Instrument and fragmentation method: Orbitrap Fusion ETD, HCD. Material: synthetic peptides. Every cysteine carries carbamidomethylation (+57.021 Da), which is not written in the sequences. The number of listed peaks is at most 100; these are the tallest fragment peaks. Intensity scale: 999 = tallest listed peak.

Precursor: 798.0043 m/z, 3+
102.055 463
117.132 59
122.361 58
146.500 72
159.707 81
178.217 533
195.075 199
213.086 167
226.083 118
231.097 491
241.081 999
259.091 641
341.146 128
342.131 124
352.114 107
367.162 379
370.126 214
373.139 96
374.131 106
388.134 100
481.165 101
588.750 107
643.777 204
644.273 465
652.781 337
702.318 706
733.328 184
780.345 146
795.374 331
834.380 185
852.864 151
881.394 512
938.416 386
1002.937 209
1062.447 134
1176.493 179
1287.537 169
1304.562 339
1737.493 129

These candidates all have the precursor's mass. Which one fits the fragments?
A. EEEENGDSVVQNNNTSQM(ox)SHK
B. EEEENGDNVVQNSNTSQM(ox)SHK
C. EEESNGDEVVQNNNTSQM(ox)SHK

A - EEEENGDSVVQNNNTSQM(ox)SHK. The counts of b and y ions that match are 16 for A, 10 for B and 12 for C.

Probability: 0.99
Matched peaks: 102.055: a1+, 231.097: a2+, 241.081: b2-H2O+, 259.091: b2+, 367.162: y6++, 370.126: b3-H2O+, 373.139: internal-EEN, 374.131: internal-NGDS, 388.134: b3+, 588.750: y10++, 643.777: y11-H2O++, 644.273: y11-NH3++, 652.781: y11++, 702.318: y12++, 733.328: y6+, 795.374: y14++, 834.380: y7+, 852.864: y15++, 881.394: y16++, 938.416: y17++, 1002.937: y18++, 1062.447: y9+, 1176.493: y10+, 1287.537: y11-NH3+, 1304.562: y11+